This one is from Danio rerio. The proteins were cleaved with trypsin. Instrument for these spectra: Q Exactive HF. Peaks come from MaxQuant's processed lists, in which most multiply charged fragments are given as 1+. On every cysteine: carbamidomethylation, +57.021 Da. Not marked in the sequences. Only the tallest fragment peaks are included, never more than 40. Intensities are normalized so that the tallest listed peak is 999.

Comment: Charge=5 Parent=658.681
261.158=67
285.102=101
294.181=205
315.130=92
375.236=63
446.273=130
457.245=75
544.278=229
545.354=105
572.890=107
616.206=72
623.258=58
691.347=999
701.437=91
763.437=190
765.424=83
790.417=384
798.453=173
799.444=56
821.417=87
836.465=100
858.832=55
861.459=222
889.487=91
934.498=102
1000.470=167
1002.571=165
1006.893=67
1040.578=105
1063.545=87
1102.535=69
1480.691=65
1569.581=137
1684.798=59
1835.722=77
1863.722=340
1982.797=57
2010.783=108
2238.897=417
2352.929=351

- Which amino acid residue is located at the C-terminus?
  Residue: lysine (K).

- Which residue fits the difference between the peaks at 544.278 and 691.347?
  Observed 147.069, residue mass 147.068, matched to phenylalanine (F).

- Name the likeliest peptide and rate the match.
  M(+15.99)HSEDSPDHHDHQFFFLDNM(+15.99)VFSYFK, probability 0.98

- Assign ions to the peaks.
  294.18 -> y2; 457.25 -> y3; 544.28 -> y4; 691.35 -> y5; 790.42 -> y6; 285.10 -> b2; 616.21 -> b5; 1569.58 -> b13; 858.83 -> b14 2+; 572.89 -> b14 3+; 1863.72 -> b15; 2010.78 -> b16; 2238.90 -> b18; 2352.93 -> b19; 1835.72 -> a15; 1982.80 -> a16

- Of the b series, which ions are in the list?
  b2, b5, b13, b14, b15, b16, b18 and b19.

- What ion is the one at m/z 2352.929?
  Peak m/z 2352.929 -> b19: the first 19 residues (MHSEDSPDHHDHQFFFLDN), charge 1+.

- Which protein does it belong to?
  Hemopexin (hpx, Q6PHG2), residues 108 to 133.